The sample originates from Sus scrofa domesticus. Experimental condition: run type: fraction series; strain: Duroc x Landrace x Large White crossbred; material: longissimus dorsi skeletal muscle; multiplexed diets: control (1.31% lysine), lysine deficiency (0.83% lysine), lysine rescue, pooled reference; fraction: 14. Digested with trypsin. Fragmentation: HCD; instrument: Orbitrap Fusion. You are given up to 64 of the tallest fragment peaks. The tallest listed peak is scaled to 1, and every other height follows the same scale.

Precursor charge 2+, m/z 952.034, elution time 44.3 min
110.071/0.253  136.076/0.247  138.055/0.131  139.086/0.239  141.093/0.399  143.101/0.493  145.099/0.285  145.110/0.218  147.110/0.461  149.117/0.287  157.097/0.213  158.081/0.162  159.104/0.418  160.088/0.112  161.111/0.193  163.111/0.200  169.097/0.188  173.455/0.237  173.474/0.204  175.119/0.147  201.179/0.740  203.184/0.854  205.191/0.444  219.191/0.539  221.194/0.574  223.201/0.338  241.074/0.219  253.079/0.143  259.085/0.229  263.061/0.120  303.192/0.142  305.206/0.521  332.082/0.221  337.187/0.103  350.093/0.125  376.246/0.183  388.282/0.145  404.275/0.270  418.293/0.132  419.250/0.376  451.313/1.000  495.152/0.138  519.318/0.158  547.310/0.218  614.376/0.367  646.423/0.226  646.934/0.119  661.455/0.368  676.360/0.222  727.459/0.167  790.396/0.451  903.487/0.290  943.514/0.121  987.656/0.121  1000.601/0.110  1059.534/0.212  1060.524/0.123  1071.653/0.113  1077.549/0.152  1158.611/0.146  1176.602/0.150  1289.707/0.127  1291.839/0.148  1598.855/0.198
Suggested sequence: [iTRAQ8plex]-NQENISSVLYK[iTRAQ8plex]
Probability: 0.35
Lower-ranked matches: [iTRAQ8plex]-NQENLSSVLYK[iTRAQ8plex], 0.30; [iTRAQ8plex]-NQENISSVIYK[iTRAQ8plex], 0.30
The sequence fits with Ile and with Leu.
Neutral mass: 1902.053 Da
Annotation, taking the likeliest candidate: 136.076 is Imm-Y, 419.250 is b(1), 451.313 is y(1), 519.318 is a(2), 547.310 is b(2), 614.376 is y(2), 676.360 is b(3), 727.459 is y(3), 790.396 is b(4), 903.487 is b(5), 943.514 is precursor-NH3++, 1000.601 is y(6), 1059.534 is b(7)-H2O, 1060.524 is b(7)-NH3, 1077.549 is b(7), 1158.611 is b(8)-H2O, 1176.602 is b(8), 1289.707 is b(9)